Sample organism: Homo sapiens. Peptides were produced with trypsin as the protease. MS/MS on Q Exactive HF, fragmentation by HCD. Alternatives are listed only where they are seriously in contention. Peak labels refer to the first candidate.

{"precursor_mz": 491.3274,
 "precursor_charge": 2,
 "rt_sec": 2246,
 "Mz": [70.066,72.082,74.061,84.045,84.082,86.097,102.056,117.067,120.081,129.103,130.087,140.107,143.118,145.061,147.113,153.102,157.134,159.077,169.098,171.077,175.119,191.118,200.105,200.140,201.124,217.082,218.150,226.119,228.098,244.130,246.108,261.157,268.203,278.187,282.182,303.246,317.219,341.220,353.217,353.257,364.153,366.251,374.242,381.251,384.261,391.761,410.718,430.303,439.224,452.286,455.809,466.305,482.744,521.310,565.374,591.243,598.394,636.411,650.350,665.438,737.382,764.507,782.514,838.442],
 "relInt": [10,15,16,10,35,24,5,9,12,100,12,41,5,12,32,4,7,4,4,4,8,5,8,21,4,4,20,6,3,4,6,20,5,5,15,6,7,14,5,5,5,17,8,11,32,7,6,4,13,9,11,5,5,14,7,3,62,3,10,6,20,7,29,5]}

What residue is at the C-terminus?
Lysine, K.

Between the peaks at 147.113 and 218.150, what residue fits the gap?
The difference is 71.037, which corresponds to alanine (A), residue mass 71.037.

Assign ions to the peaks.
y1+ +K at 147.11; y2+ +A at 218.15; y3+ +V at 317.22; y4+ +L at 430.30; y6+ +PA at 598.39; y7+ +K[+56.0262] at 782.51; y7++ at 391.76; y8++ +K at 455.81; b2+ +AK at 200.14; b3+ +K[+56.0262] at 384.26; b6+ +PAL at 665.44; b7+ +V at 764.51; y1-H2O+ at 129.10; y1-NH3+ at 130.09; y2-NH3+ at 201.12; b3-H2O+ at 366.25; b7-NH3++ at 374.24; PAL internal at 282.18; K[+56.0262]PA internal at 353.22; PALV internal at 381.25; PALVA internal at 452.29; K[+56.0262]PAL internal at 466.31; Imm-P at 70.07; Imm-V at 72.08; Imm-K-NH3 at 84.08; Imm-L/I at 86.10

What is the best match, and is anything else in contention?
{"AKK[+56.0262]PALVAK": "probable, 90%"}

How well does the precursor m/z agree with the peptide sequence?
Computed m/z 491.3264, giving +2.0 ppm error.

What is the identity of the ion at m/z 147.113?
The peak at m/z 147.113 belongs to y1+, i.e. the last residue (K), charge 1+.